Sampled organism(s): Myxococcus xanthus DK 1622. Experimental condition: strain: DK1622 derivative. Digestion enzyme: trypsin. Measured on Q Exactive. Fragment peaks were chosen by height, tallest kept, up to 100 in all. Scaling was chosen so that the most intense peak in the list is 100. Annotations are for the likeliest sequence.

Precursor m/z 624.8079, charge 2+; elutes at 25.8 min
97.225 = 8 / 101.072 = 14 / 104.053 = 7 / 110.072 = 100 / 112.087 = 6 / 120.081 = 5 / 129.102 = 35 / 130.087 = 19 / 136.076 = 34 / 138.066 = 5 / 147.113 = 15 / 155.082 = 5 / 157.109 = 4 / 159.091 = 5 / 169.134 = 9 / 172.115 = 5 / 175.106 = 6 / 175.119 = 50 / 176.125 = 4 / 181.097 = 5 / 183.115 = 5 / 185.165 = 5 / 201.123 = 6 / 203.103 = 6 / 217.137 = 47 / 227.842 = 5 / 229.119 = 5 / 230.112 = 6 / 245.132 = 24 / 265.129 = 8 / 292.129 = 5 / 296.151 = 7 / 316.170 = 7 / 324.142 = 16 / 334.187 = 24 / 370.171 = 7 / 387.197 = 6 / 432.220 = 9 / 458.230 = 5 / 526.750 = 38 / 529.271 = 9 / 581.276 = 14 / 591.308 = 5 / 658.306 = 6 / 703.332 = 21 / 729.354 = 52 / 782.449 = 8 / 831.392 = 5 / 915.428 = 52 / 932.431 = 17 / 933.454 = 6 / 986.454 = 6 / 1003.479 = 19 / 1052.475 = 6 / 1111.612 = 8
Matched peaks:
175.119,y1 +R
387.197,y3 +PD
458.230,y4 +A
529.271,y5 +A
658.306,y6 +E
729.354,y7 +A
915.428,y8 +W
1052.475,y9 +H
526.750,y9^2+
334.187,b3 +PVH
591.308,b5 +WA
296.151,b5^2+
157.109,y1-H2O
370.171,y3-NH3
169.134,a2
324.142,internal-HW
110.072,imm H
112.087,imm R-NH3
159.091,imm W
Peptide call: PVHWAEAAPDR, firm
Mods: none
Formula: C56H81N17O16
Monoisotopic mass: 1247.6047 Da
Precursor mass error: -2.8 ppm
Bond coverage: 8 of 10
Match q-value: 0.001
Protein: CheW-like domain-containing protein (MXAN_4462, Q1D3Z0)
Residues: 141-151